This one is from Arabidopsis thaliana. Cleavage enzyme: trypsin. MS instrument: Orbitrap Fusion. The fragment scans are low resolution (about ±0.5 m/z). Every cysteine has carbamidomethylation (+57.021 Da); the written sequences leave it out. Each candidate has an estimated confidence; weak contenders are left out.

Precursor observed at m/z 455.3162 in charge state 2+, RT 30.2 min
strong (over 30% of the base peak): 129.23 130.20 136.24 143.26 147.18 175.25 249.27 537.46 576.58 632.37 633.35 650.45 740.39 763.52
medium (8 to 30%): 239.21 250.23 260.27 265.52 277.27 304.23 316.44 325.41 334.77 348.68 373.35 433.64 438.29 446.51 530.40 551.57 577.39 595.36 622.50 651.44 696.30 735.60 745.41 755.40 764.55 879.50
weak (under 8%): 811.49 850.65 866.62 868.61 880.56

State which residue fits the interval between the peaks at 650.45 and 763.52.
The step is 113.07; leucine or isoleucine (L/I) has residue mass 113.08 and matches it.

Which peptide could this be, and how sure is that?
1. RPALVLLK (secure, 98%)

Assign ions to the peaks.
y1 147.18; y2 260.27; y3 373.35; b4 438.29; b5 537.46; b6 650.45; b7 763.52; a6 622.50; a1 or y1-18 129.23; parent-18^2+ 446.51; b6 13C 651.44; b7 13C 764.55

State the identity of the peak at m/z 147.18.
The annotation at m/z 147.18 is y1, which stands for the last residue (K), charge 1+.